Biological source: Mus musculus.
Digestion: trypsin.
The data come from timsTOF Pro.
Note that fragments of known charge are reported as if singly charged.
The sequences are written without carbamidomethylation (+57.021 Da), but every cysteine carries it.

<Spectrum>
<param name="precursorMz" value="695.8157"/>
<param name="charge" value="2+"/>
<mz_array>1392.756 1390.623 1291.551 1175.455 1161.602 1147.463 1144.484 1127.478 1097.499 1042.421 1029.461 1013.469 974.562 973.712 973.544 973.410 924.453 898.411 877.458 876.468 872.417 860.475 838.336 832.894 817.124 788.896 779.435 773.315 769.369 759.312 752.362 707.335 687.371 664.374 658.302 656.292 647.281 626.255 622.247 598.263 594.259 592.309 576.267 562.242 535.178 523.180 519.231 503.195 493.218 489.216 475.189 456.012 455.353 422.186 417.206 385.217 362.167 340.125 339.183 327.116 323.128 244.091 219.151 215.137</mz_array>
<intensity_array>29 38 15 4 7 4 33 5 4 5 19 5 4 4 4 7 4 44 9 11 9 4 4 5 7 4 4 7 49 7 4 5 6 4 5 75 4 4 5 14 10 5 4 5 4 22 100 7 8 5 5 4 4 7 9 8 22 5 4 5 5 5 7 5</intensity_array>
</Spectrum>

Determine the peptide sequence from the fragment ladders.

For the precursor at m/z 695.8157 in charge state 2+, the neutral mass is 1389.617 Da.

We read the y series from the C-terminus, starting from water plus a proton (19.018):
y ion 422.186: +403.168 = a gap, left open
y ion 519.231: +97.045 = P
y ion 656.292: +137.061 = H
y ion 769.369: +113.077 = L/I
y ion 898.411: +129.042 = E
y ion 1029.461: +131.050 = M
y ion 1144.484: +115.023 = D
y ion 1291.551: +147.067 = F
Subtract the last y ion from the whole peptide (MH+): 99.07 = V

b-ion ladder, read starting at the N-terminus, from a single proton (1.007):
b ion 362.167: +361.160 = a gap, left open
b ion 493.218: +131.051 = M
b ion 622.247: +129.029 = E

So far the sequence reads VFDMELHP<403.168>, with masses in place of the unread parts. Mass does not tell L from I, so L stands for either.

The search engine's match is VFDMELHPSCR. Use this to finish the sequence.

403.168 Da is SC[Carbamidomethyl]R, whose residues add up to 403.164.
The peptide's calculated mass is 1389.617 Da.

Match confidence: confident
Assignments: 422.186: y3 | 519.231: y4 | 656.292: y5 | 769.369: y6 | 898.411: y7 | 1029.461: y8 | 1144.484: y9 | 1291.551: y10 | 362.167: b3 | 493.218: b4 | 622.247: b5 | 752.362: y6-17 | 1127.478: y9-17 | 219.151: a2 | 594.259: a5 | 1390.623: parent | 523.180: FDME internal